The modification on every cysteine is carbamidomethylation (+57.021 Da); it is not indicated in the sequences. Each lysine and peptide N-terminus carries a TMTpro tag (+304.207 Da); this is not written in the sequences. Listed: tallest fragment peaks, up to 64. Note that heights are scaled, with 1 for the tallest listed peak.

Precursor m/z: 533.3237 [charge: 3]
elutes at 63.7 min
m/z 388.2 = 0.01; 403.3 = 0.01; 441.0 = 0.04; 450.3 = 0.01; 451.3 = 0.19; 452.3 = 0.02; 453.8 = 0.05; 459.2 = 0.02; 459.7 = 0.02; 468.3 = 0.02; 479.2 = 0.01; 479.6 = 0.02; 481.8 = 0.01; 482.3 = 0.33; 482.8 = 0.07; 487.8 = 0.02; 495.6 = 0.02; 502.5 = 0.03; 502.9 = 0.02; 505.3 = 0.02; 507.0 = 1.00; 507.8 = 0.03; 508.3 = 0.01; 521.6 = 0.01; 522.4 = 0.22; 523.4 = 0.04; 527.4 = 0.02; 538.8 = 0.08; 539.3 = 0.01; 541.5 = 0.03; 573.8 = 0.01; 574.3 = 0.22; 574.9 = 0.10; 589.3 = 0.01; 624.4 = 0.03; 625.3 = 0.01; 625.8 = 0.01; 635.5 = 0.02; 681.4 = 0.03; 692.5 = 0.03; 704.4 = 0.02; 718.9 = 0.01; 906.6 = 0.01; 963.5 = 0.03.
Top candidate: GYVGPQGLAK (prob. 0.99)
PTMs: only the fixed ones
Cleavages seen: 6 of 9
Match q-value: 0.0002
Protein: Proline--tRNA ligase (proS, A0A291QGY0)
Location: 334-343
Taxon: Streptomyces formicae
Precursor neutral mass: 1596.949 Da
Interpreted peaks: 451.3 y1, 452.3 y1 M+1, 453.8 b6++, 459.2 y6++, 482.3 b7++, 522.4 y2, 523.4 y2 M+1, 538.8 b8++, 574.3 b9++, 624.4 b3, 625.3 b3 M+1, 681.4 b4, 692.5 y4, 963.5 b7

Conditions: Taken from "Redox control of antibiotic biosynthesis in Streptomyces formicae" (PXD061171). Taxon: Streptomyces formicae. Proteins were cut into peptides with trypsin. The spectra come from Orbitrap Eclipse, and fragmentation was by CID. Fragments were measured at unit resolution, so match them within 0.5 m/z.